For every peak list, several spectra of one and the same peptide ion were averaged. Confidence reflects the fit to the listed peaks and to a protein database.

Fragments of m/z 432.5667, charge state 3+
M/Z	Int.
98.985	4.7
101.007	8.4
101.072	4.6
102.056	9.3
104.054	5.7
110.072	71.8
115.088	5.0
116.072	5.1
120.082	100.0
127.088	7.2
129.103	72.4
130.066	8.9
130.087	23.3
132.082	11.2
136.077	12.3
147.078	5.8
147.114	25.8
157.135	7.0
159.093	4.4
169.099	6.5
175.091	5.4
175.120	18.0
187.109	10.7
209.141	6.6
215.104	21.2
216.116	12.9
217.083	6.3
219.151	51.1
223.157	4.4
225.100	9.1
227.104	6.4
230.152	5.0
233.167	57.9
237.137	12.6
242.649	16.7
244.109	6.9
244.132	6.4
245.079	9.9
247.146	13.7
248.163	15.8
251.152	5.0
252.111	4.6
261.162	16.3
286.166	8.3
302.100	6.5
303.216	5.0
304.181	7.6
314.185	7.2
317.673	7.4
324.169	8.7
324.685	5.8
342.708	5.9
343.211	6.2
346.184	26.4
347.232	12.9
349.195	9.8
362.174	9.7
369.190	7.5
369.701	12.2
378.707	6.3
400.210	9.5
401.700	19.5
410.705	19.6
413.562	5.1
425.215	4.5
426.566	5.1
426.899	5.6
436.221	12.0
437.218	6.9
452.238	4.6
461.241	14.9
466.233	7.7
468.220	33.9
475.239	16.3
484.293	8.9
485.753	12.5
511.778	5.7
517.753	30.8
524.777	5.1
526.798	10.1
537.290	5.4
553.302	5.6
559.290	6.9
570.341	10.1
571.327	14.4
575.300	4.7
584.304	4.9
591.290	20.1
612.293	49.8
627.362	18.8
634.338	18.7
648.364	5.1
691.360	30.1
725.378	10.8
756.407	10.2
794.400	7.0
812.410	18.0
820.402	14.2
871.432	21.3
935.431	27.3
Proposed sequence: GWRPDLSHVTK - 99%
PTMs: none | Theoretical neutral mass: 1294.6782 Da | Matched intensity: 35% | Backbone bonds with an ion: 9 of 10 | Protein match: Putative oxidoreductase AegA (aegA, P37127) | Order not shown by the fragments: P4-D5
Marked peaks: 110.072 H immonium | 116.072 y2-NH3 2+ | 129.103 y1-H2O | 130.087 y1-NH3 | 147.114 y1 | 159.093 W immonium | 216.116 a2 | 230.152 y2-H2O | 242.649 y4 2+ | 244.109 b2 | 248.163 y2 | 286.166 y5 2+ | 324.169 int(SHV) | 342.708 y6 2+ | 347.232 y3 | 369.190 int(RPD) | 400.210 b3 | 413.562 y10 3+ | 425.215 int(SHVT) | 426.566 parent-H2O 3+ | 426.899 parent-NH3 3+ | 466.233 b8-H2O 2+ | 475.239 b8 2+ | 484.293 y4 | 524.777 b9 2+ | 526.798 y9 2+ | 571.327 y5 | 575.300 b10 2+ | 584.304 a5 | 612.293 b5 | 725.378 b6 | 794.400 b7-H2O | 812.410 b7

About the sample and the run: The analysed material came from Escherichia coli. Fragmentation technique: HCD.